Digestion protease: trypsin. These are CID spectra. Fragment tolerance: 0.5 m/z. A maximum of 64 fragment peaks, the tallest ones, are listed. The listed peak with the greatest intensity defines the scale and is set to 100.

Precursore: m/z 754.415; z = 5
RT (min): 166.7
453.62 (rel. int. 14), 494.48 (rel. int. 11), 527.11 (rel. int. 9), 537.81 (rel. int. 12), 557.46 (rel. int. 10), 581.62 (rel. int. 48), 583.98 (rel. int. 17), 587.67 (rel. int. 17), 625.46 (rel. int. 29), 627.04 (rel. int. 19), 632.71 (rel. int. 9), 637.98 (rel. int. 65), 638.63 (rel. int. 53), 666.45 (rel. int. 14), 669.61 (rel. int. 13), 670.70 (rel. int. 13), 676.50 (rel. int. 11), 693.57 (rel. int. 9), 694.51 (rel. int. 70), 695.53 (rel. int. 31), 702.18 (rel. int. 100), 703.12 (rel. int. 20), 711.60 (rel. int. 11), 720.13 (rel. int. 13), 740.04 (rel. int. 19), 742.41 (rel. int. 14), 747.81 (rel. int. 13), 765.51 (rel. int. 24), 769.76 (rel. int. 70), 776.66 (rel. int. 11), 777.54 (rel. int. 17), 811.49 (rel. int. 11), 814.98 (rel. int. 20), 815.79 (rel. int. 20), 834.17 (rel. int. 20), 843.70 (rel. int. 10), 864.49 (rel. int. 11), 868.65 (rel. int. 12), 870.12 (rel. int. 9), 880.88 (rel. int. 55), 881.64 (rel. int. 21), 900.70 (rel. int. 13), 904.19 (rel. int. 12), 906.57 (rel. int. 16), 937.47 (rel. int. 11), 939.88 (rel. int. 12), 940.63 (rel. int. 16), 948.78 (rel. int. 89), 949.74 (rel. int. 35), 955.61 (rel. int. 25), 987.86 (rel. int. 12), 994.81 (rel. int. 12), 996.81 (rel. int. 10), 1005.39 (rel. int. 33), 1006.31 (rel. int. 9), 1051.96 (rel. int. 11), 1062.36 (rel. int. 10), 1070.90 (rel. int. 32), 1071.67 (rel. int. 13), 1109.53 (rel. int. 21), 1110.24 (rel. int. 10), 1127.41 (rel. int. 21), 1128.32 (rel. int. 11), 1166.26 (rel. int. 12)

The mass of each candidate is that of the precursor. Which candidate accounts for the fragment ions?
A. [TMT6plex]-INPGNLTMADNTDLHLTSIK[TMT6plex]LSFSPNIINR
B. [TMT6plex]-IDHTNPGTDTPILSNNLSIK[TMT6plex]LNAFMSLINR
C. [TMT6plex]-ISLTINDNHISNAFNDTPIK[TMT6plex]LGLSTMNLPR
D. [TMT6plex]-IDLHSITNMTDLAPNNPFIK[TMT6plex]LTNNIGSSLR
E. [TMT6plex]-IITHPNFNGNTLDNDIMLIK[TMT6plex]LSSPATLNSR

The answer is E, [TMT6plex]-IITHPNFNGNTLDNDIMLIK[TMT6plex]LSSPATLNSR. b and y ions matched to peaks: 4 for A, 4 for B, 9 for C, 2 for D and 28 for E.

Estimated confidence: 0.99
Fragment assignments: 527.11 [b7++]; 557.46 [b3]; 583.98 [b8++]; 669.61 [b10++]; 676.50 [b4-H2O]; 694.51 [b4]; 695.53 [b4 iso1]; 702.18 [y11++]; 720.13 [b11++]; 776.66 [b12++]; 834.17 [b13++]; 948.78 [b15++]; 994.81 [y16++]; 1005.39 [b16++]; 1070.90 [b17++]; 1127.41 [b18++]